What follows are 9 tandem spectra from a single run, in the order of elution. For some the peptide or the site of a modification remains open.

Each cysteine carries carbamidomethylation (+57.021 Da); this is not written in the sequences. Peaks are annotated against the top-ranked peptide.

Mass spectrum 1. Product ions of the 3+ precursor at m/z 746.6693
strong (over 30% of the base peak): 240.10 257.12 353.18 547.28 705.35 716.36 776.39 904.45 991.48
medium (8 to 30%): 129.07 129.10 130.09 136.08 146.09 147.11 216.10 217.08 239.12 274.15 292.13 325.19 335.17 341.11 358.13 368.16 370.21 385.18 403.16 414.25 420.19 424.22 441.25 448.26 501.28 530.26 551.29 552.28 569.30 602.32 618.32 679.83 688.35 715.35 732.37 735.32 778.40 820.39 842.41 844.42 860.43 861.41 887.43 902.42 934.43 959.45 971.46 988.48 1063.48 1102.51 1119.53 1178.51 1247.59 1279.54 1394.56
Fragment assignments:
- 147.11: y1 +K
- 335.17: y3 +GM
- 448.26: y4 +L
- 705.35: y6 +QE
- 353.18: y6^2+
- 820.39: y7 +D
- 934.43: y8 +N
- 1063.48: y9 +E
- 1178.51: y10 +D
- 1279.54: y11 +T
- 1394.56: y12 +D
- 414.25: b4
- 501.28: b5 +S
- 602.32: b6 +T
- 716.36: b7 +N
- 844.42: b8 +Q
- 959.45: b9 +D
- 129.10: y1-H2O
- 130.09: y1-NH3
- 358.13: internal NQD
Suggested sequence: RASVSTNQDTDENDQELGMK (confidence 99%)

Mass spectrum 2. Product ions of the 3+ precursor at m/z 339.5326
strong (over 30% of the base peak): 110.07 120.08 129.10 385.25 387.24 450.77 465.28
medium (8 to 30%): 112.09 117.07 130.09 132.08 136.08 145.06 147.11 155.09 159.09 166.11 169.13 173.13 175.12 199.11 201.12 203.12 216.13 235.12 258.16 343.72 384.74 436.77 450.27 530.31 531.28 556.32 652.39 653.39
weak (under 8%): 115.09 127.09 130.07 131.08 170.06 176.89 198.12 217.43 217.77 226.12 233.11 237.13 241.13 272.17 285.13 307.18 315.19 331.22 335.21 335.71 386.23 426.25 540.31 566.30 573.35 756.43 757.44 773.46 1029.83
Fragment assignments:
- 175.12: y1 +R
- 331.22: y2 +R
- 166.11: y2^2+
- 573.35: y4 +LE
- 343.72: y5^2+ +I
- 773.46: y6 +S
- 387.24: y6^2+
- 436.77: y7^2+ +V
- 465.28: y8^2+ +G
- 145.06: b2 +SG
- 556.32: y4-NH3
- 335.21: y5-NH3^2+
- 756.43: y6-NH3
- 226.12: b3-H2O
- 117.07: a2
- 216.13: a3
- 112.09: immonium R-NH3
Suggested sequence: SGVSILERR (confidence 99%)

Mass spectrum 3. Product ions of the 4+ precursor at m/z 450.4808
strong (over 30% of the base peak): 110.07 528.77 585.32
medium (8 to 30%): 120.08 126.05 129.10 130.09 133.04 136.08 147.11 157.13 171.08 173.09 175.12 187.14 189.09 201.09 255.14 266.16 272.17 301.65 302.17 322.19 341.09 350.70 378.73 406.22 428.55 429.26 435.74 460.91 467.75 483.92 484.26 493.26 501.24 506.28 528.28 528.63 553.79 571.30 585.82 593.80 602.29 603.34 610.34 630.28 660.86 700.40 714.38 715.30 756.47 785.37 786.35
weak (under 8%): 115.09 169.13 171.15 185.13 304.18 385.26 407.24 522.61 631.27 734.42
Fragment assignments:
- 175.12: y1 +R
- 272.17: y2 +P
- 385.26: y3 +L
- 714.38: y6 +AEE
- 435.74: y7^2+ +R
- 493.26: y8^2+ +D
- 528.77: y9^2+ +A
- 585.32: y10^2+ +L
- 528.28: y13^3+ +RQE
- 571.30: y14^3+ +E
- 501.24: b4
- 630.28: b5 +E
- 255.14: y2-NH3
- 189.09: a2
- 602.29: a5
Suggested sequence: SERQELADRAEELPR (confidence 99%)

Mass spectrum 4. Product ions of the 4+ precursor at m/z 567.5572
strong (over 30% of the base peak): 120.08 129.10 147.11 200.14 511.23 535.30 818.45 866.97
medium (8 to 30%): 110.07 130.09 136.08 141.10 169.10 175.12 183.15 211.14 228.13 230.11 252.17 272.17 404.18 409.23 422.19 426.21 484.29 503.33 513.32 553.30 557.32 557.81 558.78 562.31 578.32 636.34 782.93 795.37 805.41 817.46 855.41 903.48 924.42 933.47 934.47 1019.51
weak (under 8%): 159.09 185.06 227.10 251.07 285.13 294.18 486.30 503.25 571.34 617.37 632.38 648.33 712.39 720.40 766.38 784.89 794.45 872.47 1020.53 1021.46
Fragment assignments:
- 147.11: y1 +K
- 617.37: y5
- 782.93: y13^2+
- 818.45: y14^2+ +A
- 866.97: y15^2+ +P
- 578.32: y15^3+
- 285.13: b2 +HF
- 422.19: b3 +H
- 129.10: y1-H2O
- 130.09: y1-NH3
- 404.18: b3-H2O
- 110.07: immonium H
- 120.08: immonium F
- 136.08: immonium Y
Suggested sequence: HFHIPAGESNIYRKPPIYK (confidence 90%)

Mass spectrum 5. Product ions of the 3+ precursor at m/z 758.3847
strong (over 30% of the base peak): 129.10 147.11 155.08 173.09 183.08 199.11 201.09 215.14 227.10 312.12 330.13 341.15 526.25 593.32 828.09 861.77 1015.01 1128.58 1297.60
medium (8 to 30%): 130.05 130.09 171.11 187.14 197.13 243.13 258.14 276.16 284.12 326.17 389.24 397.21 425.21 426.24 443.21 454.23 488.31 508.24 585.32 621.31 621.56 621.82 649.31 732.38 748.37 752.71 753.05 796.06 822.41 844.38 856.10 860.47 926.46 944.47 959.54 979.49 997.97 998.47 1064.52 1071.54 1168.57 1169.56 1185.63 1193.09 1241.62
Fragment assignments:
- 147.11: y1 +K
- 926.46: b17^2+
- 129.10: y1-H2O
- 130.09: y1-NH3
- 258.14: y2-NH3
- 752.71: p-NH3^3+
- 753.05: p-NH3^3+ isotope
Suggested sequence: RGEAHLAVNDFDLARADFQK (confidence 60%)
Apparently also in the isolation window: EAELTPENIAAAREESEPEVKEDVIEK (4+, m/z 757.12): b2 201.09, b3 330.13, y3 389.24, b4 443.21, y4 488.31, y6 732.38, y7 860.47, y8 959.54, y10 1185.63

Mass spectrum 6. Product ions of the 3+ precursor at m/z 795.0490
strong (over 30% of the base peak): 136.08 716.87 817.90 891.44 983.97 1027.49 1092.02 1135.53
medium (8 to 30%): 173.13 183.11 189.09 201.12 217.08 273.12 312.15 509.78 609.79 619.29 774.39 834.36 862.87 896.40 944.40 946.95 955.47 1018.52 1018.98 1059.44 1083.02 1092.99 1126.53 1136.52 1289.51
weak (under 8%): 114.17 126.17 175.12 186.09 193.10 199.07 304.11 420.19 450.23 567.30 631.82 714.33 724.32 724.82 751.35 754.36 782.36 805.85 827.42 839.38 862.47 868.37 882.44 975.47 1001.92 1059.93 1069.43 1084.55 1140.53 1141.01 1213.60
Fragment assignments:
- 175.12: y1 +R
- 450.23: y4 +SST
- 862.47: y8
- 509.78: y9^2+ +R
- 567.30: y10^2+ +D
- 631.82: y11^2+ +E
- 716.87: y13^2+ +GL
- 774.39: y14^2+ +D
- 817.90: y15^2+ +S
- 891.44: y16^2+ +F
- 955.47: y17^2+ +Q
- 983.97: y18^2+ +G
- 1027.49: y19^2+ +S
- 1092.02: y20^2+ +E
- 1135.53: y21^2+ +S
- 201.12: b2 +IS
- 882.44: y16-H2O^2+
- 946.95: y17-NH3^2+
- 975.47: y18-NH3^2+
- 1018.98: y19-NH3^2+
- 1083.02: y20-H2O^2+
- 1126.53: y21-H2O^2+
- 183.11: b2-H2O
- 312.15: b3-H2O
- 173.13: a2
- 186.09: internal GQ
- 189.09: internal ST
- 199.07: internal SE-H2O
- 217.08: internal SE
- 273.12: internal SGQ
- 304.11: internal SES
- 420.19: internal SGQF
Suggested sequence: ISESGQFSDGLEDRGLLESSTR (confidence 99%)

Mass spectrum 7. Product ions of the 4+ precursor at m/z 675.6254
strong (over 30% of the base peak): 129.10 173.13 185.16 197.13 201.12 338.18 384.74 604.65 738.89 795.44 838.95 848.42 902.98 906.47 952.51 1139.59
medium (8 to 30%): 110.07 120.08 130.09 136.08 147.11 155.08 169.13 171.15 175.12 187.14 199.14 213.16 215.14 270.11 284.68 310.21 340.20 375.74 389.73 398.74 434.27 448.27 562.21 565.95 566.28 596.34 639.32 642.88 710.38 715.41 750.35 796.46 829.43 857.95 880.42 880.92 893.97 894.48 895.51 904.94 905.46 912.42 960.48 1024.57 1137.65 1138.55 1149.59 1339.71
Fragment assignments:
- 175.12: y1 +R
- 338.18: y2 +Y
- 710.38: y12^2+
- 738.89: y13^2+ +G
- 795.44: y14^2+ +I
- 838.95: y15^2+ +S
- 902.98: y16^2+ +Q
- 952.51: y17^2+ +V
- 796.46: b7
- 398.74: b7^2+
- 448.27: b8^2+ +V
- 960.48: y8-NH3
- 893.97: y16-H2O^2+
- 894.48: y16-NH3^2+
- 340.20: b6-H2O^2+
- 389.73: b7-H2O^2+
- 136.08: immonium Y
Suggested sequence: RDKPVTVVQSIGTEVIGTLRPDYR (confidence 90%)

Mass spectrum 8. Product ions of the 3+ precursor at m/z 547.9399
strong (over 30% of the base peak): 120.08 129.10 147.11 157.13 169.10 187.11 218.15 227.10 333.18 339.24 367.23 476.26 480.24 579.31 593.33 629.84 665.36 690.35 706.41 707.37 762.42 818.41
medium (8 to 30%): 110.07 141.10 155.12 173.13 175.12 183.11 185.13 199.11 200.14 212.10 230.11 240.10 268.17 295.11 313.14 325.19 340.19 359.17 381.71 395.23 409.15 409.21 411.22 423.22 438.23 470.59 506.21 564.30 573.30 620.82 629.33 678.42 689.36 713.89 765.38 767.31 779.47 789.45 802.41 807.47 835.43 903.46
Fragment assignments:
- 147.11: y1 +K
- 438.23: y3 +YQ
- 665.36: y5 +NL
- 762.42: y6 +P
- 381.71: y6^2+
- 295.11: b2 +FM[Oxidation]
- 409.15: b3 +N
- 506.21: b4 +P
- 767.31: b6 +FN
- 129.10: y1-H2O
- 120.08: immonium F
Suggested sequence: FM[Oxidation]NPFNLPNLYQK (confidence 99%)

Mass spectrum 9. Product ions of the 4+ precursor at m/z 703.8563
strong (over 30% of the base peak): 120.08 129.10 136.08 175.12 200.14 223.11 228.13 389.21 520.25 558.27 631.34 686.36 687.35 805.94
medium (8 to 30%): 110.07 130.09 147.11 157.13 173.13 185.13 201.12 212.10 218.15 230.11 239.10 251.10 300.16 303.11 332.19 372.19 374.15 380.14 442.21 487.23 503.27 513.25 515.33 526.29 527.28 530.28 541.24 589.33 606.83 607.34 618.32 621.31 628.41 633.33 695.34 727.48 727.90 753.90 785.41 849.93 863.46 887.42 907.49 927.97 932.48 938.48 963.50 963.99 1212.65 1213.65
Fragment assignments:
- 631.34: y6
- 1212.65: y11
- 606.83: y11^2+
- 785.41: y14^2+ +ELD
- 849.93: y15^2+ +E
- 927.97: y17^2+ +GV
- 963.50: y18^2+ +A
- 228.13: b2 +NI
- 527.28: b5 +ADL
- 887.42: b8 +MTQ
- 200.14: a2
- 1213.65: y11 isotope
Suggested sequence: NIADLMTQAGVEELDPENKIPTAQKS (confidence 90%)

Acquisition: Organisms in this study: Homo sapiens and Mus musculus. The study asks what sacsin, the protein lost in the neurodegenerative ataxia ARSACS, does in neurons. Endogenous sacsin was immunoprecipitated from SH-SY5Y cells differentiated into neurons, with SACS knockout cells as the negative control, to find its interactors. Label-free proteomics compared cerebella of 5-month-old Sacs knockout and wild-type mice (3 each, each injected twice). Experimental condition: strain: C57BL/6; material: cerebellum; genotype: wild type; extract: whole tissue lysate (8 M urea); method: Orbitrap Exploris 480. Enzymatic digestion was performed using trypsin. Fragmented using HCD.